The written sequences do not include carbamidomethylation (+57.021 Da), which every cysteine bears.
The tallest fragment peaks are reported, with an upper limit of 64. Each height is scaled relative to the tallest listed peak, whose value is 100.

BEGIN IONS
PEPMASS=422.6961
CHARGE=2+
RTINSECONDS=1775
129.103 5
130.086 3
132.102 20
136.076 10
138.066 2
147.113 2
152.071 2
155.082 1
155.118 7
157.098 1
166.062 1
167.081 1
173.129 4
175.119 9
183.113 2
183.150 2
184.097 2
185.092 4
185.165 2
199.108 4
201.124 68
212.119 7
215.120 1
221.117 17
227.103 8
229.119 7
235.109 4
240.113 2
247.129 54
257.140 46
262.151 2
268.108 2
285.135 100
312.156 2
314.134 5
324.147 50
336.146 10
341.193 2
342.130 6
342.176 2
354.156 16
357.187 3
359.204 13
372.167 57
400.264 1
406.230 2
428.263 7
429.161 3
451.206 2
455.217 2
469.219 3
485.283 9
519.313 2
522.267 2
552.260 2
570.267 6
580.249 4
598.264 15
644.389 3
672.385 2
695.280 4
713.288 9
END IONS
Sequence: HFSPEDL (highly likely, 95%)
PTMs: none
Formula: C38H53N9O13
Monoisotopic mass: 843.3763 Da
Precursor mass error: +1.6 ppm
Backbone bonds with an ion: 5 of 6
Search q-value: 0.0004
Protein match: Alpha-crystallin A chain (CRYAA, P02489)
Position in protein: 79-85
Specificity: one end was not made by the enzyme
Annotated peaks: 132.102 (y1) | 157.098 (internal SP-CO) | 167.081 (internal SP-H2O) | 185.092 (internal SP) | 199.108 (internal PE-CO) | 227.103 (internal PE) | 229.119 (y2-H2O) | 235.109 (internal FS) | 247.129 (y2) | 257.140 (a2) | 285.135 (b2) | 314.134 (internal SPE) | 342.130 (internal PED) | 354.156 (b3-H2O) | 372.167 (b3) | 429.161 (internal SPED) | 451.206 (b4-H2O) | 455.217 (y4-H2O) | 469.219 (b4) | 570.267 (a5) | 580.249 (b5-H2O) | 598.264 (b5) | 695.280 (b6-H2O) | 713.288 (b6)

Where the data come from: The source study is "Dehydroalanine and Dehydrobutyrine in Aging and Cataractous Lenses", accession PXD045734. The analysed material came from Homo sapiens. Sample details: material: lens fiber cells; extract: urea-insoluble fraction. Digestion enzyme: trypsin. The peptide ions were fragmented by HCD; the mass spectrometer was Q Exactive.